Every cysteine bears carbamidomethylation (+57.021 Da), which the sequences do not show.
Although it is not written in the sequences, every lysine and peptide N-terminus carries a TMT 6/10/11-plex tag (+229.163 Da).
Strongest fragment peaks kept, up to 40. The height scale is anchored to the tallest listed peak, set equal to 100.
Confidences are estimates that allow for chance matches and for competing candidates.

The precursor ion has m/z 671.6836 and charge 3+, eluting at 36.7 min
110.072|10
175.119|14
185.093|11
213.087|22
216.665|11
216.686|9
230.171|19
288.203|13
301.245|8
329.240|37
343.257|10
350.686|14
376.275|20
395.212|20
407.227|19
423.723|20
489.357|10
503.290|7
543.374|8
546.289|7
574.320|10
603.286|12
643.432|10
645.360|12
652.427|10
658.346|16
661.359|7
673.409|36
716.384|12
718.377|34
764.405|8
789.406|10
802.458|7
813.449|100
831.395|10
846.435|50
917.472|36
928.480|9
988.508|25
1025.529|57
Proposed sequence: LCASGAGAAPDPAVEEIR, secure, 99%
PTMs: only the fixed ones | Formula: C82[13C]4H142N23[15N]O29S | Calculated monoisotopic mass: 2012.0200 Da | Error: +4.5 ppm | Backbone bonds with an ion: 16 of 17 | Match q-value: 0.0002 | Protein match: Cytosolic Fe-S cluster assembly factor NUBP1 (Nubp1, Q5I0L4) | Location: 30-47 | Neutral mass: 2012.029 Da | Order not fixed by the main ion series: none
Annotation: 175.12 = y1; 288.20 = y2; 546.29 = y4; 645.36 = y5; 716.38 = y6; 813.45 = y7; 407.23 = y7^2; 928.48 = y8; 1025.53 = y9; 343.26 = b1; 503.29 = b2; 574.32 = b3; 661.36 = b4; 718.38 = b5; 789.41 = b6; 846.44 = b7; 917.47 = b8; 988.51 = b9; 185.09 = internal-PD-CO; 213.09 = internal-PD; 230.17 = intact tag

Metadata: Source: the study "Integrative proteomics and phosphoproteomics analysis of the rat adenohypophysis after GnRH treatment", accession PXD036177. Origin (species): Rattus norvegicus. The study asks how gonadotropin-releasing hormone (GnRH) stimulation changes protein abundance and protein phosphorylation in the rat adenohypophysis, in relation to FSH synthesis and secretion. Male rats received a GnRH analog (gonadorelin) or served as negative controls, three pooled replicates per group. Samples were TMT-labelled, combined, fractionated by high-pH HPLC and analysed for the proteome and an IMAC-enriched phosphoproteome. The sample: material: adenohypophysis; multiplexed conditions: negative control and GnRH (gonadorelin) treated. Enzyme: trypsin. The measurements used Q Exactive HF as the mass spectrometer and HCD for fragmentation.